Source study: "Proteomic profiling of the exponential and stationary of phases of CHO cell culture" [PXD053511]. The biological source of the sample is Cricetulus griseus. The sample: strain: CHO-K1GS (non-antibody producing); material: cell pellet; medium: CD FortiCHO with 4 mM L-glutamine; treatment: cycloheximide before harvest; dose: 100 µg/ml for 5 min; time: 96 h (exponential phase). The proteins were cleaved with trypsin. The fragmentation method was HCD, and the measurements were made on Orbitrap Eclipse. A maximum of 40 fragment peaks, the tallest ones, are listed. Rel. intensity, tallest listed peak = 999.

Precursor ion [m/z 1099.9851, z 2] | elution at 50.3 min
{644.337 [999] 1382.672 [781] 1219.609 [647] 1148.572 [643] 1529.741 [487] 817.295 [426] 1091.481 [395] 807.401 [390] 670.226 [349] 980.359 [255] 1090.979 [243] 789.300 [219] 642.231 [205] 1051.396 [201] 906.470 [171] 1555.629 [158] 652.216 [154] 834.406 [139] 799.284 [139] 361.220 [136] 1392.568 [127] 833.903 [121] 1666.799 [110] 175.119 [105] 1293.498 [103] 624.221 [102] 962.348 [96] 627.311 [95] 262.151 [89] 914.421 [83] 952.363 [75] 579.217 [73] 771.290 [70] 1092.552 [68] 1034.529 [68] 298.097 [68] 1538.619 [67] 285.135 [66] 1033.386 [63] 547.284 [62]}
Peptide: ENEC(+57.02)HFYAGGQVYPGEVSR
Chance of being right: 0.99
Competing matches: nothing close
PTMs: carbamidomethylation on C4
Calculated monoisotopic mass: 2197.9487 Da
Bonds covered: 13 of 18
Protein: thioredoxin-dependent peroxiredoxin (Prdx4, A0A9J7GJH0)
Precursor neutral mass: 2197.956 Da
Residues the ladder does not order: E1-C4, G15-E16
Annotated peaks: {"175.119": "y1", "262.151": "y2", "285.135": "int(HF)", "298.097": "int(C(+57.02)H)", "361.220": "y3", "547.284": "y5", "627.311": "y6-NH3", "642.231": "a5", "644.337": "y6", "652.216": "b5-H2O", "670.226": "b5", "789.300": "a6", "799.284": "b6-H2O", "807.401": "y7", "817.295": "b6", "833.903": "y15^2", "834.406": "y15^2 13C", "906.470": "y8", "952.363": "a7", "962.348": "b7-H2O", "980.359": "b7", "1033.386": "b8-H2O", "1034.529": "y9", "1051.396": "b8", "1090.979": "precursor-H2O^2", "1091.481": "precursor-H2O^2 13C", "1148.572": "y11", "1219.609": "y12", "1293.498": "b11", "1382.672": "y13", "1392.568": "b12", "1529.741": "y14", "1555.629": "b13", "1666.799": "y15"}